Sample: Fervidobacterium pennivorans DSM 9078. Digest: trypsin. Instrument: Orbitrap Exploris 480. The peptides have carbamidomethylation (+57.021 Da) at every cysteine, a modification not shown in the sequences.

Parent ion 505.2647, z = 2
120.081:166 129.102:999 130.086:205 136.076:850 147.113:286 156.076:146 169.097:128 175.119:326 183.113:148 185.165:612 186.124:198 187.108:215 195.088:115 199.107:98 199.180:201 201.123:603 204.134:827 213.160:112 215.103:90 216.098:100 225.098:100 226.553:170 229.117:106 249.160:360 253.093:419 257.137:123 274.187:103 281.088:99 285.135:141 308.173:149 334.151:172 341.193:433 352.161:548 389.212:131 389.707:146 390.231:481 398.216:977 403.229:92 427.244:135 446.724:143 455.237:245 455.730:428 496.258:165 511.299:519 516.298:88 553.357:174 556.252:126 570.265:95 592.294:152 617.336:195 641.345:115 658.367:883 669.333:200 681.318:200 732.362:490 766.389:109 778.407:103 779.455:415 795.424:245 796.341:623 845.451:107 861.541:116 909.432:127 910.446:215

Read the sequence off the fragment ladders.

The neutral mass of the precursor (m/z 505.2647, 2+) is 1008.515 Da.

The y ladder begins at 19.018 (water plus a proton) and is read from the C-terminus:
y1 147.113: +128.095 = K
y2 204.134: +57.021 = G
y3 341.193: +137.059 = H
y5 511.299: +170.106 = a gap consistent with A + V, or G + L/I
y6 658.367: +147.068 = F
y7 795.424: +137.057 = H
y8 910.446: +115.022 = D
Mass difference, last y ion to MH+: 99.08 = V

b series, read from the N-terminus, starting from a proton (1.007):
b2 215.103: +214.096 = a gap consistent with D + V
b3 352.161: +137.058 = H
b5 556.252: +204.091 = a gap consistent with F + G
b6 669.333: +113.081 = L/I
MH+ minus water minus the last b ion: 322.18 = an unresolved gap

From b 556.252, y 511.299 and the neutral mass: 57.02 = G

The spectrum is assigned to VDHFGLHGK, calculated mass 1008.514 Da. These steps cannot tell L from I.

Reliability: almost certain
Identified fragments: immonium F = 120.081, y1-H2O+ = 129.102, y1-NH3+ = 130.086, y1+ = 147.113, y2-H2O+ = 186.124, a2+ = 187.108, internal HG = 195.088, y2+ = 204.134, b2+ = 215.103, internal DH-CO = 225.098, internal DH = 253.093, internal HF-CO = 257.137, internal HF = 285.135, internal GLH = 308.173, b3-H2O+ = 334.151, y3+ = 341.193, b3+ = 352.161, y7-NH3++ = 389.707, y7++ = 398.216, y8-H2O++ = 446.724, internal HFGL = 455.237, y8++ = 455.730, prec-H2O++ = 496.258, y5+ = 511.299, b5+ = 556.252, y6-NH3+ = 641.345, y6+ = 658.367, b6+ = 669.333, y7+ = 795.424, y8+ = 910.446